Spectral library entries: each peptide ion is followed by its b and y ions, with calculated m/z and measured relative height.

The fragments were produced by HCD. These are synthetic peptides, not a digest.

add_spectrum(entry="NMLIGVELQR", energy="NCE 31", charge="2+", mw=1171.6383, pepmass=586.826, mass_to_charge=[175.119,246.091,303.178,359.175,407.743,416.262,464.285,472.259,529.280,545.304,628.349,644.373,701.394,814.478,927.562,1058.603], intensity=[49,429,19,556,13,62,3,18,12,111,2,85,999,806,446,5], ion=["y1","b2","y2","b3","y7++","y3","y8++","b4","b5","y4","b6","y5","y6","y7","y8","y9"])

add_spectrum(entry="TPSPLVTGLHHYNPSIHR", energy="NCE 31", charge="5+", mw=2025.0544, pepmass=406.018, mass_to_charge=[175.119,199.108,286.140,305.177,312.178,383.193,425.262,477.913,496.277,512.294,580.789,609.347,665.842,716.366,723.390,886.453,1023.512], intensity=[896,393,210,408,368,344,400,209,736,467,237,999,196,217,177,329,140], ion=["y1","b2","b3","y5++","y2","b4","y3","y12+++","b5","y4","y9++","y5","y11++","y12++","y6","y7","y8"])

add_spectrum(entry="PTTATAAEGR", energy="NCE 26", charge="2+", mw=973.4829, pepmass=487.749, mass_to_charge=[175.119,199.108,371.193,503.257,604.305,675.342,776.390,877.437], intensity=[335,559,308,388,462,350,999,612], ion=["y1","b2","b4","y5","y6","y7","y8","y9"])

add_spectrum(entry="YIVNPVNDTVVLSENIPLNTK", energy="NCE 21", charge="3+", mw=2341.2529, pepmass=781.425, mass_to_charge=[248.160,277.155,508.275,564.817,572.340,614.351,685.424,799.467,927.004,928.510,1015.542,1115.573,1128.626,1214.642,1227.694,1327.726], intensity=[71,201,100,161,999,70,117,220,102,159,477,316,166,350,88,136], ion=["y2","b2","y9++","y10++","y5","y11++","y6","y7","y17++","y8","y9","b10","y10","b11","y11","b12"])